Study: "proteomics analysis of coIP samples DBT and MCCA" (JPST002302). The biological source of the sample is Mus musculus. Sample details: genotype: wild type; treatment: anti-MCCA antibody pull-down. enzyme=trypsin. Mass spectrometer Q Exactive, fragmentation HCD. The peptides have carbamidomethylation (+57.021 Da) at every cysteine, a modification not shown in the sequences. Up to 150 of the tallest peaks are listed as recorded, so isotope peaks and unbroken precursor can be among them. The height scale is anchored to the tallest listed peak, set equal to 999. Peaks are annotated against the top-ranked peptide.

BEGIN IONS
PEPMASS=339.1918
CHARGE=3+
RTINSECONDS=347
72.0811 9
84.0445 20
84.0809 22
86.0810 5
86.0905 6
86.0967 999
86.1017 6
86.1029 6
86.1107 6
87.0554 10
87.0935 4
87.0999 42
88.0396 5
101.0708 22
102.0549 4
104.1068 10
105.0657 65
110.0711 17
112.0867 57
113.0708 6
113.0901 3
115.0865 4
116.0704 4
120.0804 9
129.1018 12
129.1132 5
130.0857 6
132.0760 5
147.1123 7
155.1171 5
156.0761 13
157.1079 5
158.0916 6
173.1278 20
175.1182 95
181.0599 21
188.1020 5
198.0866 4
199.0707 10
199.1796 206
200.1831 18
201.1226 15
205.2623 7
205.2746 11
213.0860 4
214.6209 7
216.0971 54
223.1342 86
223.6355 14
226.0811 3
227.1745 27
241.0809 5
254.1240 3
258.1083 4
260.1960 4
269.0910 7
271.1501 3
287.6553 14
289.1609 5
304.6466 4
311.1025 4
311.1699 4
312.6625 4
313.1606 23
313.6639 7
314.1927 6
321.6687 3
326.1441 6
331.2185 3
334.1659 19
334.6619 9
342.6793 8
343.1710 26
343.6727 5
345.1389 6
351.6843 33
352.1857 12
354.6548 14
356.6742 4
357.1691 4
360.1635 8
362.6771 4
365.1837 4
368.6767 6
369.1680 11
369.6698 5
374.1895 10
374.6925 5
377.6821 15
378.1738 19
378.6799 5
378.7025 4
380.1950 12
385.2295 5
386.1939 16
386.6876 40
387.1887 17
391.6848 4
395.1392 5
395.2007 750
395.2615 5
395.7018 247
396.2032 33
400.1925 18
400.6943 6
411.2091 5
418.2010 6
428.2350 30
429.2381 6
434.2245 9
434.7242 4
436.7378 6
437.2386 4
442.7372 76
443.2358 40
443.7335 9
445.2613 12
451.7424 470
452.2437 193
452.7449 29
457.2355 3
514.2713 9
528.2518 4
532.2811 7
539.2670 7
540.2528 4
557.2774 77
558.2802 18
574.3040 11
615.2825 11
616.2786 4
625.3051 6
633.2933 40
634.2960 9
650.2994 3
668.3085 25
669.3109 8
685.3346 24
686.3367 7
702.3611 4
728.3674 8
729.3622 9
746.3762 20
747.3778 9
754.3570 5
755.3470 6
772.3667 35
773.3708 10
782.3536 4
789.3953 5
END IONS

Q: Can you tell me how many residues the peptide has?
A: Peptide length = 8 residues.

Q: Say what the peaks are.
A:
175.1182 y1
331.2185 y2
445.2613 y3
223.1342 y3^2+
574.3040 y4
287.6553 y4^2+
702.3611 y5
351.6843 y5^2+
789.3953 y6
395.2007 y6^2+
451.7424 y7^2+
227.1745 b2
157.1079 y1-H2O
158.0916 y1-NH3
314.1927 y2-NH3
428.2350 y3-NH3
214.6209 y3-NH3^2+
557.2774 y4-NH3
685.3346 y5-NH3
342.6793 y5-H2O^2+
343.1710 y5-NH3^2+
772.3667 y6-NH3
386.1939 y6-H2O^2+
386.6876 y6-NH3^2+
442.7372 y7-H2O^2+
199.1796 a2
173.1278 internal LS-CO
188.1020 internal SQ-CO
198.0866 internal SQ-H2O
201.1226 internal LS
216.0971 internal SQ
258.1083 internal QE
271.1501 internal NR
345.1389 internal SQE
400.1925 internal ENR
528.2518 internal QENR
84.0445 imm E-H2O
86.0967 imm L/I
87.0554 imm N
101.0708 imm Q
102.0549 imm E
112.0867 imm R-NH3
129.1132 imm R
113.0901 imm R-NH3 isotope
200.1831 a2 isotope
223.6355 y3^2+ isotope
343.6727 y5-NH3^2+ isotope
352.1857 y5^2+ isotope
387.1887 y6-NH3^2+ isotope
395.7018 y6^2+ isotope
396.2032 y6^2+ 2nd isotope
429.2381 y3-NH3 isotope
443.2358 y7-H2O^2+ isotope
443.7335 y7-H2O^2+ 2nd isotope
452.2437 y7^2+ isotope
452.7449 y7^2+ 2nd isotope
558.2802 y4-NH3 isotope
686.3367 y5-NH3 isotope
773.3708 y6-NH3 isotope

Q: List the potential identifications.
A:
1. LLSQENRR: high, 99%

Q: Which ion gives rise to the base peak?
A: The annotation at m/z 86.0967 is imm L/I, which stands for the immonium ion of leucine or isoleucine.